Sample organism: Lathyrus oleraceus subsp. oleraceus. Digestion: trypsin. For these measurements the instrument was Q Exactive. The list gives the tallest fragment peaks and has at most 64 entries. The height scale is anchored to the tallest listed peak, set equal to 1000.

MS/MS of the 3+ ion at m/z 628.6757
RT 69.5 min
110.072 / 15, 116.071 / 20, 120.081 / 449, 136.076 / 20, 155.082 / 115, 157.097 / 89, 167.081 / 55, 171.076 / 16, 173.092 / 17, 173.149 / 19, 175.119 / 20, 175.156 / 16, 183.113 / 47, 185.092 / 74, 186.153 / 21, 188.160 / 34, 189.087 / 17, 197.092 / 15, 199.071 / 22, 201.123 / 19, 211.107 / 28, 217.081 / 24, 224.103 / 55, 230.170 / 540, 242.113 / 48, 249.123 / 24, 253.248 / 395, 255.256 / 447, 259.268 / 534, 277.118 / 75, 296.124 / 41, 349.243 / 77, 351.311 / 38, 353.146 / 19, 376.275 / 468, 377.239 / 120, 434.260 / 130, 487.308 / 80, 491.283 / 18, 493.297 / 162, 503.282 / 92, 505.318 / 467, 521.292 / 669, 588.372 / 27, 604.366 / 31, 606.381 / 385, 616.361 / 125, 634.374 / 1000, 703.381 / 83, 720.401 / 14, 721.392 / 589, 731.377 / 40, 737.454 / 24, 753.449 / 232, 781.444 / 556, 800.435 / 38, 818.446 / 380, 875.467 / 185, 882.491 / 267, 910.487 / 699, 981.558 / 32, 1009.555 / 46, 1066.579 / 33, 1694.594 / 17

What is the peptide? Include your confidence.
[TMT6plex]-FGSLFEVGPSQ[Deamidated]EK[TMT6plex]
Confidence in the match: 95%
Next best: -

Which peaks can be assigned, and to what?
imm. F 120.081; int(GP) 155.082; int(VG) 157.097; int(PS-H2O) 167.081; int(SL-H2O) 183.113; int(PS) 185.092; int(SQ[Deamidated]-CO) 189.087; int(SQ[Deamidated]-H2O) 199.071; int(SL) 201.123; int(SQ[Deamidated]) 217.081; int(GPS-H2O) 224.103; whole tag 230.170; int(GPS) 242.113; int(FE-CO) 249.123; int(FE) 277.118; a1+ 349.243; y1+ 376.275; b1+ 377.239; b2+ 434.260; y2-H2O+ 487.308; a3+ 493.297; b3-H2O+ 503.282; y2+ 505.318; b3+ 521.292; a4+ 606.381; b4-H2O+ 616.361; b4+ 634.374; y4-H2O+ 703.381; y4+ 721.392; a5+ 753.449; b5+ 781.444; y5-H2O+ 800.435; y5+ 818.446; y6+ 875.467; a6+ 882.491; b6+ 910.487; a7+ 981.558; b7+ 1009.555; b8+ 1066.579

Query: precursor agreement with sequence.
Computed m/z 628.6767, giving -1.6 ppm error.

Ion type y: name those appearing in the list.
y1, y2, y4, y5 and y6.